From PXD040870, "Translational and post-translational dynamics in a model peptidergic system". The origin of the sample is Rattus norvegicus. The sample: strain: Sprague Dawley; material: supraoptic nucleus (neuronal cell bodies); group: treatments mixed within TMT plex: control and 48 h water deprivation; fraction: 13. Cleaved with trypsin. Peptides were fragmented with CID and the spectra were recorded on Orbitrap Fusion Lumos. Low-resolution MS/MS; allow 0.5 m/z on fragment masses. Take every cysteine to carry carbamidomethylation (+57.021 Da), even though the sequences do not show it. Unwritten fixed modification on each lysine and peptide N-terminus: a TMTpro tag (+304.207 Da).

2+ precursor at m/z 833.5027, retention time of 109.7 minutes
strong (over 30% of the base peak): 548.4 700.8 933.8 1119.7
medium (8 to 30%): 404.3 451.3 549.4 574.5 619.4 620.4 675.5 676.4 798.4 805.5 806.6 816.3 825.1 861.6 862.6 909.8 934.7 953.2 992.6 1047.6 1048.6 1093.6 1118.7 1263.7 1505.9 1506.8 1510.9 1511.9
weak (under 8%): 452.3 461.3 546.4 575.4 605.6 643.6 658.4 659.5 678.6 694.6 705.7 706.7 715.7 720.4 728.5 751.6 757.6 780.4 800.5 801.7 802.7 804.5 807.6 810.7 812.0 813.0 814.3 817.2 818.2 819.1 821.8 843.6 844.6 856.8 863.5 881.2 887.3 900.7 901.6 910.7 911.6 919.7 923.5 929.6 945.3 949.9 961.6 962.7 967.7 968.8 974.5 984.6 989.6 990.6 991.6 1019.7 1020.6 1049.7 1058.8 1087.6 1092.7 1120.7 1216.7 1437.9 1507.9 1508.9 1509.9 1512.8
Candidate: VGITWWAPK
Est. probability: 99%
Runners-up: none close
PTMs: only the fixed ones
Calculated mass: 1664.9899 Da
Precursor error: +0.5 ppm
Intensity explained: 26%
Bond coverage: 8 of 8
Protein: Dihydropyrimidinase-related protein 5 (Dpysl5, Q9JHU0)
Position in protein: 132-140
Organism: Rattus norvegicus
Ion assignments: [(451.3, "y1"), (548.4, "y2"), (619.4, "y3"), (805.5, "y4"), (1092.7, "y6"), (404.3, "b1"), (461.3, "b2"), (574.5, "b3"), (675.5, "b4"), (861.6, "b5"), (1047.6, "b6"), (1118.7, "b7"), (843.6, "b5-H2O"), (546.4, "a3"), (1019.7, "a6"), (452.3, "y1 isotope"), (549.4, "y2 isotope"), (620.4, "y3 isotope")]